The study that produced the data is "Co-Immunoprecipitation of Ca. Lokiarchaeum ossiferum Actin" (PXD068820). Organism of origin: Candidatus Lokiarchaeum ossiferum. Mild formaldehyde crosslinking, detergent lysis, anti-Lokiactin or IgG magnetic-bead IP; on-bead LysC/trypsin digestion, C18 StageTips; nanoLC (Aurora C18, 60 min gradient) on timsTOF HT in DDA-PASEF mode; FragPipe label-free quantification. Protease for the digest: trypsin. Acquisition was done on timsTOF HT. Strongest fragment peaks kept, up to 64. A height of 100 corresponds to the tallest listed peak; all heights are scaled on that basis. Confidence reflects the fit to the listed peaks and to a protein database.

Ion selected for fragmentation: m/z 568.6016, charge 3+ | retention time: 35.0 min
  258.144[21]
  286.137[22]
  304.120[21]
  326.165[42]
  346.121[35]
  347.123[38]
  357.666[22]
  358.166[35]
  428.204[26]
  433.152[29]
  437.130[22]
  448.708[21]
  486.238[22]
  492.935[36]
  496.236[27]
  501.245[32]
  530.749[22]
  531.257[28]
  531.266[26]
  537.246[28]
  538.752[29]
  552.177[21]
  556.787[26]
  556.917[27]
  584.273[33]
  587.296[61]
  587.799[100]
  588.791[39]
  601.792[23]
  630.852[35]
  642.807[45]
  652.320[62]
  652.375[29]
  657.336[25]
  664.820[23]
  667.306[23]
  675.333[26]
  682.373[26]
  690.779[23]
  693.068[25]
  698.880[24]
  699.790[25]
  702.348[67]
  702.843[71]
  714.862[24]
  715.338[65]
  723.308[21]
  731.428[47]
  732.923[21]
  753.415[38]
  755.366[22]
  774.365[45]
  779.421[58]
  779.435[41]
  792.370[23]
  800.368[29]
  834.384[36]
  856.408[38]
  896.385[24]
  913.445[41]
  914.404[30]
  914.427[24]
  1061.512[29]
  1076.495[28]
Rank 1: NADTELFGTHENDLK
Est. probability: 90%
Mods: none; Formula: C72H110N20O28; Precursor error: +1.8 ppm; Share of listed intensity explained: 18%; Bonds covered: 6 of 14; From protein: Transcription regulator TrmB N-terminal domain-containing protein (NEF87_000448, A0ABY6HLH3); Residues: 303-317; Species: Candidatus Lokiarchaeum
Ion assignments:
| m/z | ion |
|---|---|
| 448.708 | y8-17^2 |
| 530.749 | y9^2 |
| 587.296 | y10^2 |
| 642.807 | y11-18^2 |
| 702.348 | y12^2 |
| 702.843 | y12^2 M+1 |
| 755.366 | y6 |
| 856.408 | y7 |
| 913.445 | y8 |